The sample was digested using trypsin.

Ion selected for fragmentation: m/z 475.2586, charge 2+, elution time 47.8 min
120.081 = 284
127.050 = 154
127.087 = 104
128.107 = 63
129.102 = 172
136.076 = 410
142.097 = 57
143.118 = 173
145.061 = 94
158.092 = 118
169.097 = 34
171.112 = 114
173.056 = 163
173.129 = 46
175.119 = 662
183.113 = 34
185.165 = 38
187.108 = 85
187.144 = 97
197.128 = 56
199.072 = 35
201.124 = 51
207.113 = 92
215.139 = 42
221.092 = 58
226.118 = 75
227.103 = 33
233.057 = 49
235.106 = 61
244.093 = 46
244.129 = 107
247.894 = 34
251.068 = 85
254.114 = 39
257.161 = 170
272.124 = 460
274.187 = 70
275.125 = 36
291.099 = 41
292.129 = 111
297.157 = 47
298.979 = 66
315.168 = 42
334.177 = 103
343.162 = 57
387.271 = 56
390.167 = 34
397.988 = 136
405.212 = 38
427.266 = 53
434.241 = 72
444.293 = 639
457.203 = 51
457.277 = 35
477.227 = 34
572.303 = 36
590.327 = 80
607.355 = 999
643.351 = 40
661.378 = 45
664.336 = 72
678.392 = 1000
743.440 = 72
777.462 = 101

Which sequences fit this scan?
1. GDVAYGLVR: 0.99

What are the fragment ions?
136.076 -> imm Y | 143.118 -> int(VA-28) | 145.061 -> a2 | 158.092 -> y1-17 | 171.112 -> int(VA) | 173.056 -> b2 | 175.119 -> y1 | 207.113 -> int(AY-28) | 221.092 -> int(YG) | 235.106 -> int(AY) | 244.129 -> a3 | 254.114 -> b3-18 | 257.161 -> y2-17 | 272.124 -> b3 | 274.187 -> y2 | 292.129 -> int(AYG) | 315.168 -> a4 | 334.177 -> int(VAY) | 343.162 -> b4 | 387.271 -> y3 | 405.212 -> int(AYGL) | 427.266 -> y4-17 | 444.293 -> y4 | 590.327 -> y5-17 | 607.355 -> y5 | 678.392 -> y6 | 777.462 -> y7

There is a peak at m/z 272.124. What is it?
m/z 272.124 is due to b3, that is, the first 3 residues (GDV), charge 1+.

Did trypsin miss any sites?
Count: 0.

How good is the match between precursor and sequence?
Calc. m/z 475.2587, error -0.2 ppm.